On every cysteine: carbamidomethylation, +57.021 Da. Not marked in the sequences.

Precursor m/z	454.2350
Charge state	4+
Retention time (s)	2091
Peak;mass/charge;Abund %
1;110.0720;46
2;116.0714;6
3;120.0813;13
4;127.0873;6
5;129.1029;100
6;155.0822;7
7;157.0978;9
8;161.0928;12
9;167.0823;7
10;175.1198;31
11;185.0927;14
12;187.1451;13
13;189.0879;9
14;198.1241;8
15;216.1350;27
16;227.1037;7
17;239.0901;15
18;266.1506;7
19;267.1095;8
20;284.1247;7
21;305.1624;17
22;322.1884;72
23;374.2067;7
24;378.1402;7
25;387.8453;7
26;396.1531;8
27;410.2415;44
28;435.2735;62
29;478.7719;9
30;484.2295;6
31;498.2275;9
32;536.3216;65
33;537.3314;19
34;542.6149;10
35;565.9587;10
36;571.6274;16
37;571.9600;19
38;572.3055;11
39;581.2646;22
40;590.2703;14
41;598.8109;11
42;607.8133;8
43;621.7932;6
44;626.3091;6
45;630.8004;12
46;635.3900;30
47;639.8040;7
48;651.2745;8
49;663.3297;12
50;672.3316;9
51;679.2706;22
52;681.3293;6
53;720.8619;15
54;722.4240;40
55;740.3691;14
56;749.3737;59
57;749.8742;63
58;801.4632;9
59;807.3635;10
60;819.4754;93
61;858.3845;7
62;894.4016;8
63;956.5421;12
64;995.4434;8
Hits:
1. TSKGPEEEHPSVTLFR, 99%
PTMs: none | Formula: C79H124N22O27 | Calculated mass: 1812.9006 Da | Matched intensity: 80% | Bond coverage: 14 of 15 | Source protein: Aminoacylase-1 (ACY1, Q03154) | Location: 2-17 | Measured neutral mass: 1812.911 Da
Ion assignments:
- imm(H), 110.0720
- imm(F), 120.0813
- internal GP-CO, 127.0873
- internal GP, 155.0822
- internal PS-CO, 157.0978
- a2, 161.0928
- internal PS-H2O, 167.0823
- y1, 175.1198
- internal PS, 185.0927
- b2, 189.0879
- internal SK-H2O, 198.1241
- internal SK, 216.1350
- internal PE, 227.1037
- internal EH, 267.1095
- internal GPE, 284.1247
- y2-NH3, 305.1624
- y2, 322.1884
- b4, 374.2067
- internal EEH-H2O, 378.1402
- internal EEH, 396.1531
- y7++, 410.2415
- y3, 435.2735
- y8++, 478.7719
- b9++, 498.2275
- y4, 536.3216
- y14+++, 542.6149
- y15+++, 571.6274
- y15+++ isotope, 571.9600
- b11-H2O++, 581.2646
- b11++, 590.2703
- y10-H2O++, 598.8109
- y10++, 607.8133
- b12-H2O++, 630.8004
- y5, 635.3900
- b12++, 639.8040
- y11-H2O++, 663.3297
- y11++, 672.3316
- b13-H2O++, 681.3293
- y12++, 720.8619
- y6, 722.4240
- y13-H2O++, 740.3691
- y13++, 749.3737
- y13++ isotope, 749.8742
- y7-H2O, 801.4632
- y7, 819.4754
- b8, 858.3845
- y8, 956.5421
- b9, 995.4434

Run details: The sample was sourced from Homo sapiens. Digestion was done with trypsin. MS2 fragmentation method: HCD.